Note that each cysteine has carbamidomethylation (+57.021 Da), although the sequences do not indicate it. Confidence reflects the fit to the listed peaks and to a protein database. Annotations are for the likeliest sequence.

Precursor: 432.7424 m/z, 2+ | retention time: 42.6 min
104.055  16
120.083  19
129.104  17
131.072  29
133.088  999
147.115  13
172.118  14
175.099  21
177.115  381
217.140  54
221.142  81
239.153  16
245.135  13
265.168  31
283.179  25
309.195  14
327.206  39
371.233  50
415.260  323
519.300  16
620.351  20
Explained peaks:
- 147.115: y_1
- 519.300: y_4
- 620.351: y_5
- 245.135: b_2
- 217.140: a_2
- 104.055: imm(M)
- 120.083: imm(F)
First choice: MITPFQK, probability 90%
Elemental formula: C40H65N9O10S
Explained intensity: 7%
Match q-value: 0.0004
Source protein: 6-phospho-beta-glucosidase (CNY62_04775, A0A1D2KK68)
Residues: 1-7
Organism: Brochothrix thermosphacta
Measured neutral mass: 863.470 Da
Residues the ladder does not order: M1-I2, P4-Q6

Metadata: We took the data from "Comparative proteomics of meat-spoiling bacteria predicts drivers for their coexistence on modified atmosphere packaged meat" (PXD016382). Sample conditions: material: bacterial cells; medium: meat simulation medium; time: exponential growth phase. Proteins were proteolysed with trypsin. The peptide ions were fragmented by HCD; the mass spectrometer was Q Exactive HF-X.